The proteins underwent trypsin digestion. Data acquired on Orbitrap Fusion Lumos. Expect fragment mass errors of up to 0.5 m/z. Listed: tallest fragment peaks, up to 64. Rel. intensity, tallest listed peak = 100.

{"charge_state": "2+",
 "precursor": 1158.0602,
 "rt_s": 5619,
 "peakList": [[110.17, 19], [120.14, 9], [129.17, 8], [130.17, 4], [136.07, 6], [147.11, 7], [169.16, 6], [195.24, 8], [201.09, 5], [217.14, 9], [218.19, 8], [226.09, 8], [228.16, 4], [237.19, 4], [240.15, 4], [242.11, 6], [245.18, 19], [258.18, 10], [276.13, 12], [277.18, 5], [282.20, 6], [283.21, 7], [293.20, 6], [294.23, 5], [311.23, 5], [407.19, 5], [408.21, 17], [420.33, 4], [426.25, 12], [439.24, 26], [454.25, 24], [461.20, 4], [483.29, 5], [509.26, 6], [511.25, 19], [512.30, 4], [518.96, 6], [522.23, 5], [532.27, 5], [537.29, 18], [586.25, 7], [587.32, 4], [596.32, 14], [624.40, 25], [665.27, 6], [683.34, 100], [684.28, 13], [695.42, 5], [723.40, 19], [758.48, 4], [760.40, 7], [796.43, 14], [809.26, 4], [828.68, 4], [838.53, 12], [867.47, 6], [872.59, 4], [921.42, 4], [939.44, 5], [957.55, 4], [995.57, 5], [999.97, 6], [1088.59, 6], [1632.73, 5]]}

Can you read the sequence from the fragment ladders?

The 2+ precursor ion, m/z 1158.0602, has neutral mass 2314.106 Da.

y fragments, read from the C-terminus, starting with one water and one proton (19.018):
y1 147.11: +128.09 = K/Q
y2 276.13: +129.02 = E
y3 439.24: +163.11 = Y
y4 586.25: +147.01 = F
y5 683.34: +97.09 = P
y6 796.43: +113.09 = L/I
y7 867.47: +71.04 = A
y8 995.57: +128.10 = K/Q
Last y ion to whole peptide (MH+): 1319.54 = residues left unassigned

The b ladder begins at 1.007 (a proton) and is read from the N-terminus:
b ion 454.25: +453.24 = residues left unassigned
b ion 511.25: +57.00 = G
b ion 624.40: +113.15 = L/I
b ion 723.40: +99.00 = V
b ion 838.53: +115.13 = D
b ion 939.44: +100.91 = T
b ion 1632.73: +693.29 = residues left unassigned

The complement of y 995.57 lies 381.11 from b 939.44: residues left unassigned

So far the sequence reads {453.24}GLVDT{381.11}(K/Q)ALPFYE(K/Q), with masses in place of the unread parts. L stands for leucine or isoleucine, which have the same mass.

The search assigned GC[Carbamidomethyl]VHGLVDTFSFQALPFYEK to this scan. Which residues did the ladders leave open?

453.24: GC[Carbamidomethyl]VH, 453.179 by calculation
381.11: FSF, 381.169 by calculation
Its calculated mass is 2314.109 Da, and the precursor gives 2314.106.

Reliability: near certain
Annotated peaks: 147.11 -> y(1), 276.13 -> y(2), 439.24 -> y(3), 586.25 -> y(4), 683.34 -> y(5), 796.43 -> y(6), 867.47 -> y(7), 995.57 -> y(8), 999.97 -> y(17)^2, 454.25 -> b(4), 511.25 -> b(5), 624.40 -> b(6), 723.40 -> b(7), 838.53 -> b(8), 939.44 -> b(9), 760.40 -> b(14)^2, 1632.73 -> b(15), 129.17 -> y(1)-H2O, 258.18 -> y(2)-H2O, 665.27 -> y(5)-H2O, 201.09 -> b(2)-NH3, 921.42 -> b(9)-H2O, 426.25 -> a(4), 483.29 -> a(5), 596.32 -> a(6), 695.42 -> a(7), 110.17 -> imm H, 120.14 -> imm F, 136.07 -> imm Y, 512.30 -> b(5) isotope, 684.28 -> y(5) isotope